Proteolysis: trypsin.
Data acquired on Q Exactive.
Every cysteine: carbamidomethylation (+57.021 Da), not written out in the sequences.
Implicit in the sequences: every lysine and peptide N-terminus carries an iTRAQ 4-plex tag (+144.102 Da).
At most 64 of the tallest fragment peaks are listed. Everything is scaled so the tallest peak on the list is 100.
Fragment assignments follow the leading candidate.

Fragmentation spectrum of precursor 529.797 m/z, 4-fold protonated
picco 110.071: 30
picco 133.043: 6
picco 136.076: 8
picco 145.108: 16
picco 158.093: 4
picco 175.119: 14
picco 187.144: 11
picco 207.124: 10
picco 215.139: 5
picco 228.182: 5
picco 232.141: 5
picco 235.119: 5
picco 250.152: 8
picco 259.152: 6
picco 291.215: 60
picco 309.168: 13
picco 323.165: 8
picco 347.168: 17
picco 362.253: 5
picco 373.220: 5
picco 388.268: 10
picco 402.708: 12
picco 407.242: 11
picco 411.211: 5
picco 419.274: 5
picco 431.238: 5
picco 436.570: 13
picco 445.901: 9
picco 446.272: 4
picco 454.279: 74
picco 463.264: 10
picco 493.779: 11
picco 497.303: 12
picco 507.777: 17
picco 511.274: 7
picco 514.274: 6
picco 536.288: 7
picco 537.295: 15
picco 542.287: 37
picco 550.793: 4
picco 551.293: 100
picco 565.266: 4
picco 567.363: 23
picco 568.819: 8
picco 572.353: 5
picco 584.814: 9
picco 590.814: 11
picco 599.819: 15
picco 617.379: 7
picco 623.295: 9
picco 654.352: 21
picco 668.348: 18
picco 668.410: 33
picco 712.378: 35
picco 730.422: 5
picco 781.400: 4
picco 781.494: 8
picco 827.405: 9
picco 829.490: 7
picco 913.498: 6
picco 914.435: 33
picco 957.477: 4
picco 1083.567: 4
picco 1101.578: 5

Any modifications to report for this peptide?
The answer is no.

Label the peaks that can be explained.
291.22 = y1 | 454.28 = y2 | 567.36 = y3 | 668.41 = y4 | 781.49 = y5 | 259.15 = b1 | 402.71 = b6^2+ | 507.78 = b8^2+ | 1101.58 = b9 | 551.29 = b9^2+ | 599.82 = b10^2+ | 668.35 = b11^2+ | 445.90 = b11^3+ | 1083.57 = b9-H2O | 542.29 = b9-H2O^2+ | 590.81 = b10-H2O^2+ | 187.14 = internal LT-CO | 207.12 = internal PH-CO | 215.14 = internal LT | 235.12 = internal PH | 110.07 = immonium H | 136.08 = immonium Y | 145.11 = intact tag

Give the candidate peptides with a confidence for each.
NTSSNRPLSPHLTIYK
Certainty: 99%
Alternative assignments: nothing close

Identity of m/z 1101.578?
Peak at m/z 1101.578, assigned b9: the first 9 residues (NTSSNRPLS), charge 1+.

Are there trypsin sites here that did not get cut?
No site was missed.

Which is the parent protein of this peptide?
Succinate dehydrogenase cytochrome b560 subunit, mitochondrial (Sdhc, Q9CZB0), residues 45 to 60.

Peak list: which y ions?
y1, y2, y3, y4 and y5.